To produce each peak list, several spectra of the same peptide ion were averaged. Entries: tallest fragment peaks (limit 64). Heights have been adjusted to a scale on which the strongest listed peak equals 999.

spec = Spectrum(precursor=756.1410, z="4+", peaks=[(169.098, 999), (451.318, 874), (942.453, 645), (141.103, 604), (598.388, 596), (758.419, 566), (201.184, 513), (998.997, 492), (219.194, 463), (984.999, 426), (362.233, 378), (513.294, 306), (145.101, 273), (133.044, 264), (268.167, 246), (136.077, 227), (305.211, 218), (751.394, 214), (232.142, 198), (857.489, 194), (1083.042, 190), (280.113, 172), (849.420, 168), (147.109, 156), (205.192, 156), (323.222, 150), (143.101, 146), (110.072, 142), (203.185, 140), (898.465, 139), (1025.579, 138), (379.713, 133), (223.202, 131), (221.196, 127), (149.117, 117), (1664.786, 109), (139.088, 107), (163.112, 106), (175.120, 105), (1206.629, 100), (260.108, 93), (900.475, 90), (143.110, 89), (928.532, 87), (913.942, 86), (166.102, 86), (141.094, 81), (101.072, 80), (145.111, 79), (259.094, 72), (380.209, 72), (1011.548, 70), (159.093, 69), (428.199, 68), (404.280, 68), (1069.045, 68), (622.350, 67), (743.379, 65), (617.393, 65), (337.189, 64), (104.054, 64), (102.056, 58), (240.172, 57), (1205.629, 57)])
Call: (itraq8)-GPYEFIC(cam)TGRPDEGIPAVC(cam)FK(itraq8) (0.99)
Matched intensity: 63%; Bond coverage: 15 of 20; Stretches of unproven order: P2-Y3, C7-R10, P11-D12
Fragment ions: [(451.318, "y1"), (598.388, "y2"), (758.419, "y3"), (379.713, "y3++"), (857.489, "y4"), (928.532, "y5"), (1025.579, "y6"), (513.294, "y6++"), (362.233, "b1"), (622.350, "b3"), (751.394, "b4"), (898.465, "b5"), (1011.548, "b6"), (743.379, "b10++"), (849.420, "b12++"), (913.942, "b13++"), (942.453, "b14++"), (998.997, "b15++"), (1083.042, "b17++"), (141.103, "int(PA-CO)"), (169.098, "int(PA)"), (260.108, "int(VC(cam))"), (268.167, "int(GIP)"), (428.199, "int(PAVC(cam))"), (102.056, "imm. E"), (133.044, "imm. C(cam)"), (136.077, "imm. Y"), (305.211, "cleaved tag"), (380.209, "y3++ M+1")]

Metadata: Derived from Escherichia coli. MS/MS fragmentation: HCD.